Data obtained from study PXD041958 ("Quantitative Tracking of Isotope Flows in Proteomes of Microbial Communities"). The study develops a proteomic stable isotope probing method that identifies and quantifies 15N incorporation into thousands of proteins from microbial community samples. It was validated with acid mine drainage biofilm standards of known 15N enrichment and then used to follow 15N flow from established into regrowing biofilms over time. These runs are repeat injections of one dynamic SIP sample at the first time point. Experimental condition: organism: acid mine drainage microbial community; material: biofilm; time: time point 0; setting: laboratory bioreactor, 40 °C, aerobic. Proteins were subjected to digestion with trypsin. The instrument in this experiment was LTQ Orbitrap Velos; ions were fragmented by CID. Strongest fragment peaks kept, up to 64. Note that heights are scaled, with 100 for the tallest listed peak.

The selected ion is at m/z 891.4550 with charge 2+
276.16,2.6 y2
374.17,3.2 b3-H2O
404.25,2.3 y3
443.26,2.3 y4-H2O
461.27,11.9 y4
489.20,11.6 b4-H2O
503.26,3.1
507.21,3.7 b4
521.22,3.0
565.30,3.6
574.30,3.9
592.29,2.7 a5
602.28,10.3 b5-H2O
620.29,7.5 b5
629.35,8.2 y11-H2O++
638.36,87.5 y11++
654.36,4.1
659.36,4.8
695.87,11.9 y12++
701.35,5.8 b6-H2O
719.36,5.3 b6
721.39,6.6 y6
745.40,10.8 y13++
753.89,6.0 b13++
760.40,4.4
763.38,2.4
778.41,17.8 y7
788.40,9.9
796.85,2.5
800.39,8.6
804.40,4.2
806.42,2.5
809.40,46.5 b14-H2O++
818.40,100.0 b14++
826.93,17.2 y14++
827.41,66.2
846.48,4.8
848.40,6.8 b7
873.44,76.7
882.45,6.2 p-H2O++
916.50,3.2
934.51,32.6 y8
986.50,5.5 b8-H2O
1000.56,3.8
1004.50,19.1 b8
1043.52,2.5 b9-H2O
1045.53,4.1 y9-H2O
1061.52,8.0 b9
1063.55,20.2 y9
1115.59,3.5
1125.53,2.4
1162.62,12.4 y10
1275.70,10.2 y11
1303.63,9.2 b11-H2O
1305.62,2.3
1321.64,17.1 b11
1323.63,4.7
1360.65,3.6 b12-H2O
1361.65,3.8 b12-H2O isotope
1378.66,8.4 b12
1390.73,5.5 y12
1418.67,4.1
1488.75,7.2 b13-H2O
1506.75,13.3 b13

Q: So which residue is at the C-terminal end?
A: Lysine (K).

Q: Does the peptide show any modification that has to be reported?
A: Yes, modified as follows: deamidation on Q14.

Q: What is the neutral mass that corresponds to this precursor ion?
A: It is 1780.895 Da, since (m/z − 1.00728) × 2 gives that value.

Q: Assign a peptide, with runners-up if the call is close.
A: EYVDLVERGPYGKQ(deam)K
Conf.: very strong
Lower-ranked matches: none

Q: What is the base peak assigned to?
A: m/z 818.40 represents b14++, namely the first 14 residues (EYVDLVERGPYGKQ), charge 2+.

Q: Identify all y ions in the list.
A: y2, y3, y4, y6, y7, y8, y9, y10, y11, y12, y13 and y14.